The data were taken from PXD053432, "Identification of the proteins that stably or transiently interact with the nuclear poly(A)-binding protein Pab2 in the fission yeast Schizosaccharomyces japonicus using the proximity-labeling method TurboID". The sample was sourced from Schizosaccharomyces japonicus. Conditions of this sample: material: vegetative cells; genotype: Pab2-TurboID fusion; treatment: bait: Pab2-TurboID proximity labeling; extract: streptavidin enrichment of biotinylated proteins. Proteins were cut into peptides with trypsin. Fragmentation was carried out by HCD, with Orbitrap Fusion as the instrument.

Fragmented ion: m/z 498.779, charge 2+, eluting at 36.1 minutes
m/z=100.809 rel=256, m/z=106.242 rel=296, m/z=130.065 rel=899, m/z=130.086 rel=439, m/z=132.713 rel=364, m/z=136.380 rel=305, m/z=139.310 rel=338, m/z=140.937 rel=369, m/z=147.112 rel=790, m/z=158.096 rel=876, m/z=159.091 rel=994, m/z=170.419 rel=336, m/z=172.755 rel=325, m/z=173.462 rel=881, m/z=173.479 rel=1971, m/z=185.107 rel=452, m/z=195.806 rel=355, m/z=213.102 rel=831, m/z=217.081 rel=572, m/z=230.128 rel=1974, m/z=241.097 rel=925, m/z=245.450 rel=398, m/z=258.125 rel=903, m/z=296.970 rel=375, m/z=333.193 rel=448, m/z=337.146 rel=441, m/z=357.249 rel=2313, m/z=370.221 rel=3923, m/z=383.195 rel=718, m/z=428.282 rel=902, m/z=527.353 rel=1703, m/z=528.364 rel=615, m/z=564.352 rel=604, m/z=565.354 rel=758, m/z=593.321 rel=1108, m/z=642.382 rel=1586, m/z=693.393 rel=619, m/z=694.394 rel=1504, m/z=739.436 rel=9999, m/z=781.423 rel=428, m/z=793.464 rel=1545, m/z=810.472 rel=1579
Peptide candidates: {"WAPDVAPIK": "high, 99%"}
Molecular formula: C48H73N11O12 | Monoisotopic mass: 995.5440 Da | Protein: Cofilin (adf1, B6K344) | Precursor neutral mass: 995.543 Da | Cleavage: one end was not made by the enzyme
Matched peaks: 130.09 = y1-NH3 | 147.11 = y1 | 159.09 = W immonium | 230.13 = a2 | 258.13 = b2 | 357.25 = y3 | 370.22 = y7++ | 383.20 = internal APDV | 428.28 = y4 | 527.35 = y5 | 642.38 = y6 | 739.44 = y7 | 810.47 = y8